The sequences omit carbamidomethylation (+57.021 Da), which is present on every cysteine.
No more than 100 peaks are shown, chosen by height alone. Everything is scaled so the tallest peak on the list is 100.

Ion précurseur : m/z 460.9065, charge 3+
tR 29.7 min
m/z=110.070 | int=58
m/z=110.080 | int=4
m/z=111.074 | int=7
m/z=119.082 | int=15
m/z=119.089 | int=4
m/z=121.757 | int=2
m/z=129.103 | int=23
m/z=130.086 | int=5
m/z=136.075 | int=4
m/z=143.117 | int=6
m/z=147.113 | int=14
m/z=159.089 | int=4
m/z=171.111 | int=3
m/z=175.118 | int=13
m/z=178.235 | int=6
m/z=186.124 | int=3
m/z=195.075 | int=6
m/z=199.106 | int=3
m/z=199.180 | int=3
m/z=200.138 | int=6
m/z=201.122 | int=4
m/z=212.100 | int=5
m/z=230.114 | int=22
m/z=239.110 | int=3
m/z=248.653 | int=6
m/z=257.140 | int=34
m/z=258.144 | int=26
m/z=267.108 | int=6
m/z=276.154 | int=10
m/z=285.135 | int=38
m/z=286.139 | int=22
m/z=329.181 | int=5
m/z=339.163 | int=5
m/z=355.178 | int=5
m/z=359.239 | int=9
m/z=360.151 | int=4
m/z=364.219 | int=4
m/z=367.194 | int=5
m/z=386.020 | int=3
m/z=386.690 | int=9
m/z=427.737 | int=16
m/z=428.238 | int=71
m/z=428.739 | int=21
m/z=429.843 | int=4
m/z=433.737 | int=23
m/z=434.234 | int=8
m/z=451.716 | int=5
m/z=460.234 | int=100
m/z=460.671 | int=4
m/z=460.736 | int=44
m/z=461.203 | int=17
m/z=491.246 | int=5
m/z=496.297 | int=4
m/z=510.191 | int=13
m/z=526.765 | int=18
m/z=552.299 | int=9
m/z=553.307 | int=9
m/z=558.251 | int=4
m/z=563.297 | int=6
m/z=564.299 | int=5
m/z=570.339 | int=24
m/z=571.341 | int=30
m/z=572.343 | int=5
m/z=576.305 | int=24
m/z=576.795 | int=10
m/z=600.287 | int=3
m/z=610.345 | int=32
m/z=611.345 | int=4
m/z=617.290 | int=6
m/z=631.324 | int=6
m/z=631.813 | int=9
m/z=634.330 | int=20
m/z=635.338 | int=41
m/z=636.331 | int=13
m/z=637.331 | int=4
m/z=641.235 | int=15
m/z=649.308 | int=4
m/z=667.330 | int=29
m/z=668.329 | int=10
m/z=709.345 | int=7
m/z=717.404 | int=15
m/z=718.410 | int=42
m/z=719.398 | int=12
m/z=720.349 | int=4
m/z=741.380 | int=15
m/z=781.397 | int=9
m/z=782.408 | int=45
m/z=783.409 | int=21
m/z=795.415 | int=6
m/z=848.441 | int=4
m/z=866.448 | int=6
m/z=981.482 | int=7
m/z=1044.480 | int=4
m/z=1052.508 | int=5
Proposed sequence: TQVADAKN[+0.9840]YIEK, confident
Modifications: deamidation on N8
Theoretical neutral mass: 1379.6933 Da
Matched intensity: 23%
Bonds covered: 9 of 11
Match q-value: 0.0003
Observed mass: 1379.698 Da
Interpreted peaks: 667.33 is y5, 258.14 is y2-H2O, 576.31 is y10(2+), 129.10 is y1-H2O, 433.74 is y7(2+), 286.14 is int(VAD), 230.11 is b2, 526.77 is y9(2+), 147.11 is y1, 276.15 is y2, 668.33 is y5 13C, 552.30 is y4, 631.81 is y11-NH3(2+), 981.48 is y8, 866.45 is y7, 795.42 is y6, 631.32 is y11-H2O(2+), 1052.51 is y9, 130.09 is y1-NH3, 329.18 is b3, 491.25 is y8(2+), 212.10 is b2-H2O, 848.44 is y7-H2O, 136.08 is imm(Y), 649.31 is y5-H2O

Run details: Protease for the digest: trypsin. The measurements used Orbitrap Fusion Lumos as the mass spectrometer and HCD for fragmentation.